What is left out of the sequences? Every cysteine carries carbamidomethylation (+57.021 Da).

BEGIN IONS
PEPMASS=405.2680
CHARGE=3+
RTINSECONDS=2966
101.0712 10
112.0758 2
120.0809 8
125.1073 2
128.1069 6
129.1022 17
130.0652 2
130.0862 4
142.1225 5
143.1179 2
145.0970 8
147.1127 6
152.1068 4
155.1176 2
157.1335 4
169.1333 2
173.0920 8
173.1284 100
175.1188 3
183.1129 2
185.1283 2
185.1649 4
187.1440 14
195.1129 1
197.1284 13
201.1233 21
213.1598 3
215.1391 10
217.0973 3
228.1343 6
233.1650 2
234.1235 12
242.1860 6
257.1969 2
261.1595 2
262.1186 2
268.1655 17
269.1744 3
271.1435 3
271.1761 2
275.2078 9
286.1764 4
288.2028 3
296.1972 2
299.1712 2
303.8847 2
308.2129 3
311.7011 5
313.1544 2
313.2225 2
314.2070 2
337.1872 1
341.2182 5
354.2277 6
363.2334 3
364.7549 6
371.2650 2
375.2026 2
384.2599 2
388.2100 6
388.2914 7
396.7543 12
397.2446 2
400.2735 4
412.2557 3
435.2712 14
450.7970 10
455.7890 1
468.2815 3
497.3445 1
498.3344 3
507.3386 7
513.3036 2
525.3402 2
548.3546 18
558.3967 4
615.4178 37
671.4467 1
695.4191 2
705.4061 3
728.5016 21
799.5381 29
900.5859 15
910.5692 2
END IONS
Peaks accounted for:
129.1022 y1-H2O
130.0862 y1-NH3
145.0970 int(TA-CO)
147.1127 y1
157.1335 int(AL-CO)
173.0920 int(TA)
173.1284 a2
183.1129 b2-H2O
185.1283 int(AL)
185.1649 int(VL-CO)
187.1440 int(LT-CO)
197.1284 int(LT-H2O)
201.1233 b2
213.1598 int(VL)
215.1391 int(LT)
228.1343 int(LGG)
242.1860 int(LK)
257.1969 y2-H2O
268.1655 int(LTA-H2O)
275.2078 y2
286.1764 int(LTA)
296.1972 b3-H2O
299.1712 int(ALGG)
308.2129 y6++
314.2070 b3
341.2182 int(LGGI)
364.7549 y7++
371.2650 y3-NH3
388.2914 y3
397.2446 b4-H2O
400.2735 y8++
450.7970 y9++
468.2815 b5-H2O
498.3344 y10-H2O++
507.3386 y10++
525.3402 b11-H2O++
548.3546 y11-NH3++
558.3967 y5
615.4178 y6
728.5016 y7
799.5381 y8
900.5859 y9
Best candidate: TVLTALGGILKK (high)
Mods: none
Backbone bonds with an ion: 9 of 11
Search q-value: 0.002
Source protein: Myoglobin (MB, P02144)
Neutral mass: 1212.782 Da

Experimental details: The sample is from Homo sapiens. The sample: material: right atrium biopsy; clinical group: mitral valve regurgitation; fraction: 7. The peptides come from proteins digested with trypsin. Data were collected with HCD fragmentation on Q Exactive.